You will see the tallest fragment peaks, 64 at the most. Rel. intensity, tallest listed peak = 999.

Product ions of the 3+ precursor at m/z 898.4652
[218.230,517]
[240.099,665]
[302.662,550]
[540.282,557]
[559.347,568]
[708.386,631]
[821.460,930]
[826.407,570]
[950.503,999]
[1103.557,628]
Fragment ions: 559.347: y5, 1103.557: y10, 540.282: b6, 708.386: b8 +PA, 821.460: b9 +L, 950.503: b10 +E
Ranking:
- RPAGASPALEVDGQQIDSDVQAVLEK, probability 60%
Precursor neutral mass: 2692.374 Da

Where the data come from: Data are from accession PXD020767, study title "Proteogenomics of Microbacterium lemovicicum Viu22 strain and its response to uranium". Material from Microbacterium sp. LEw-1055 was analysed. Experimental condition: strain: Viu22. Proteins were proteolysed with trypsin. Acquisition instrument: Q Exactive HF.